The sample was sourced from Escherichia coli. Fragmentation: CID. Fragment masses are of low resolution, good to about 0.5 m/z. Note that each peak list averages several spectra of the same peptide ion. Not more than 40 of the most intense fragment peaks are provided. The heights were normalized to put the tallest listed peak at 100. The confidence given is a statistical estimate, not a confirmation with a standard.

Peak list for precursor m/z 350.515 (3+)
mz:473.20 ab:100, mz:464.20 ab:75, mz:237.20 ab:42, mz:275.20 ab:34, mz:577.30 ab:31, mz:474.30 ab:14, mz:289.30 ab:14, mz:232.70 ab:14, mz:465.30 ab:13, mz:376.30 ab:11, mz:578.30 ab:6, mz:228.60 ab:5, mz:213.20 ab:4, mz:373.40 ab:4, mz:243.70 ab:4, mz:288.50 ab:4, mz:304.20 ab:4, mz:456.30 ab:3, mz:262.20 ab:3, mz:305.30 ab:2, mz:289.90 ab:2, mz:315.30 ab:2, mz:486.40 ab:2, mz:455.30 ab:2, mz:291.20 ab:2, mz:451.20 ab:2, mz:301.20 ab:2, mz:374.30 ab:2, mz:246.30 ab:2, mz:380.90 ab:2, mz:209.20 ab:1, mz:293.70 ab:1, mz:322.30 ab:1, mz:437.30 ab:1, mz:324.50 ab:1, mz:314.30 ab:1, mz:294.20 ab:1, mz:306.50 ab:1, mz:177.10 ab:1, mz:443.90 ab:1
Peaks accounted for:
ion	m/z
y2	262.20
y3	376.30
y4	473.20
y4^2	237.20
b2	304.20
b3	464.20
b3^2	232.70
b4	577.30
b4^2	289.30
b3 M+1	465.30
y4 M+1	474.30
b4 M+1	578.30
Peptide candidates:
1. RFC[Carbamidomethyl]LPNSR: near certain
PTMs: carbamidomethylation on C3
Theoretical neutral mass: 1048.5236 Da
Explained intensity: 78%
Bond coverage: 5 of 7
From protein: ATP-dependent Clp protease proteolytic subunit (clpP, P0A6G7)
Residues: 125-132
Organism: Escherichia coli